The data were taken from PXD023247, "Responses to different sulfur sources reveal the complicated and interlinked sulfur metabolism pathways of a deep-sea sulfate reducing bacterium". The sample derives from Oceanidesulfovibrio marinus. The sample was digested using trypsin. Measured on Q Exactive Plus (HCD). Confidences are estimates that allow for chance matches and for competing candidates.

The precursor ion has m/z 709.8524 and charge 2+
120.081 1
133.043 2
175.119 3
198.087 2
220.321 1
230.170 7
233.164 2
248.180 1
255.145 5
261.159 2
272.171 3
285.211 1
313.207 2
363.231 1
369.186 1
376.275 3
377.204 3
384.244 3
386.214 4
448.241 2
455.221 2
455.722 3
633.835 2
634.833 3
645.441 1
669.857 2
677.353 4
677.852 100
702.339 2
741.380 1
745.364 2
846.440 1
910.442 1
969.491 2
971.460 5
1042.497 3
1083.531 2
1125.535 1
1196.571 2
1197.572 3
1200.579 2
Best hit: [+229.1629]-M[+15.9949]APEMVENPR
Match probability: 99%
Competing matches: none in contention
Formula: C56[13C]4H100N15[15N]O19S2 | Mass error: +0.4 ppm | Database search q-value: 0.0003 | Protein: Serine/threonine protein kinase (E8L03_11370, A0ABX6NGU4) | Residues: 190-199 | Cleavage: one end was not made by the enzyme | Residues the ladder does not order: P3-E4, M5-E7
Marked peaks:
y1: 175.119
whole tag: 230.170
y2-NH3: 255.145
y2: 272.171
y3-NH3: 369.186
b1: 377.204
b2-CH4SO: 384.244
y3: 386.214
b2: 448.241
parent-CH4SO 2+: 677.852
b5-CH4SO: 741.380
y6: 745.364
b7-CH4SO: 969.491
y8: 971.460
y9: 1042.497
b8-CH4SO: 1083.531